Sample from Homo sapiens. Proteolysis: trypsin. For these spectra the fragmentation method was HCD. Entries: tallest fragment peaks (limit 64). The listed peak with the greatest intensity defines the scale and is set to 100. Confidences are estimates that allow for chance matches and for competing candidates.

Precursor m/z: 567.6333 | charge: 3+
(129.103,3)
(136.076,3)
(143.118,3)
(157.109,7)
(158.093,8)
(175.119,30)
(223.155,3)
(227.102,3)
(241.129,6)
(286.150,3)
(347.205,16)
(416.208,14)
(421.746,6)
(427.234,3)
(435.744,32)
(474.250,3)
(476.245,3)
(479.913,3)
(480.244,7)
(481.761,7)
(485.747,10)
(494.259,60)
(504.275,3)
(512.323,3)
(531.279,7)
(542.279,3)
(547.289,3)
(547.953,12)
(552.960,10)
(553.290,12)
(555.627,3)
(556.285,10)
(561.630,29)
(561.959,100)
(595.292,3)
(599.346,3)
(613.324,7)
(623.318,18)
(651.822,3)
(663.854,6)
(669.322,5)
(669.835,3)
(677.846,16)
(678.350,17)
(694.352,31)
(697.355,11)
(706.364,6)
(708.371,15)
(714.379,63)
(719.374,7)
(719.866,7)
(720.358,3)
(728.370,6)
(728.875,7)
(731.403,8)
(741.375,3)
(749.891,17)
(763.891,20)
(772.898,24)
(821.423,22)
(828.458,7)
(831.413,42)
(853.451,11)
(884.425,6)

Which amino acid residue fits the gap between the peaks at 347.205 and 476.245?
Here the gap is 129.040, a match for glutamate (E) with its residue mass of 129.043.

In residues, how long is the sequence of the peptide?
Length: 14 residues.

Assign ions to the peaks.
y1 = 175.119; y3 = 347.205; y4 = 476.245; y5 = 623.318; y6 = 694.352; y7 = 831.413; y7²⁺ = 416.208; y8²⁺ = 494.259; y10²⁺ = 595.292; y11²⁺ = 651.822; y12²⁺ = 708.371; y13²⁺ = 772.898; b2 = 286.150; b4 = 512.323; b5 = 599.346; b6 = 714.379; b7²⁺ = 435.744; b8²⁺ = 504.275; b10²⁺ = 613.324; b11²⁺ = 677.846; b12²⁺ = 728.370; b13²⁺ = 763.891; y1-H2O = 157.109; y1-NH3 = 158.093; y8-NH3²⁺ = 485.747; b6-NH3 = 697.355; b7-NH3 = 853.451; b7-NH3²⁺ = 427.234; b9-NH3²⁺ = 531.279; b12-H2O²⁺ = 719.374; b12-NH3²⁺ = 719.866; parent-H2O³⁺ = 561.630; parent-NH3³⁺ = 561.959; b11²⁺ M+1 = 678.350; b12²⁺ M+1 = 728.875

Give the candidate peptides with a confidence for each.
REILSDRHAFETAR
Conf.: 0.99

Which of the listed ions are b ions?
b2, b4, b5, b6, b7, b8, b10, b11, b12 and b13.

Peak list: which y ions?
y1, y3, y4, y5, y6, y7, y8, y10, y11, y12 and y13.

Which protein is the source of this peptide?
Serine/threonine-protein phosphatase 1 regulatory subunit 10 (PPP1R10, Q96QC0), residues 435 to 448.

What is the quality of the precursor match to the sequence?
The calculated m/z equals 567.6324; accordingly, the error equals +1.6 ppm.